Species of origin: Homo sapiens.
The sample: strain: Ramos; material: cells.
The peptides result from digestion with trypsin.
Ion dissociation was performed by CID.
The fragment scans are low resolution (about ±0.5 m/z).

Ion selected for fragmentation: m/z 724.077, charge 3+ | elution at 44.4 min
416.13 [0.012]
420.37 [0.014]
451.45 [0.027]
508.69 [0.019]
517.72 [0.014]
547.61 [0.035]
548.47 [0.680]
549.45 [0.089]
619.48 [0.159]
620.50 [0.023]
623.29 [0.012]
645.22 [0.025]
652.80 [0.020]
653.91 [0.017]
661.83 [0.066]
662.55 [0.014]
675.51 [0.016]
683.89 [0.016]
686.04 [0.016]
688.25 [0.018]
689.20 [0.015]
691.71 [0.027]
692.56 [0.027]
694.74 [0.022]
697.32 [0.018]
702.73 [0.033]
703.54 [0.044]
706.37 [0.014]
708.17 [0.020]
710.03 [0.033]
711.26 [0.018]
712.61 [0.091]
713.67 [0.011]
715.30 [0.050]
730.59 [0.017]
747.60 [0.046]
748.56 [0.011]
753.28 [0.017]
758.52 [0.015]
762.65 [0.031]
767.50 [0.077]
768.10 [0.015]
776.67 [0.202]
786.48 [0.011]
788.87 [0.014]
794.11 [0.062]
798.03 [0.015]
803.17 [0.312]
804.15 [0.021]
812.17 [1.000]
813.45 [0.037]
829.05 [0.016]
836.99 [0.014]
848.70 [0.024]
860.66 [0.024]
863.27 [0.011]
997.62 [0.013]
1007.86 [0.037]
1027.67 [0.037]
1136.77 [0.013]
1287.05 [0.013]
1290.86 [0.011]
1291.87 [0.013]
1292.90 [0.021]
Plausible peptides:
- K[+304.2071]DSSSVVEWTQAPK[+304.2071] | 65%
- [+304.2071]-KDSSSVVEWTQAPK[+304.2071] | 20%
Protein: TBC1 domain family member 15 (TBC1D15, Q8TC07)
Location: 68-81
Protein's organism: Homo sapiens
Neutral mass: 2169.209 Da
Fragment annotation for the first candidate: 451.45 -> y1 | 548.47 -> y2 or b2 | 619.48 -> y3 | 620.50 -> y3 M+1 | 703.54 -> b10-H2O++ | 712.61 -> b10++ | 747.60 -> y4 | 748.56 -> y4 M+1 | 767.50 -> b11-H2O++ | 776.67 -> b11++ | 803.17 -> b12-H2O++ or y12-H2O++ | 812.17 -> y12++ or b12++ | 848.70 -> y5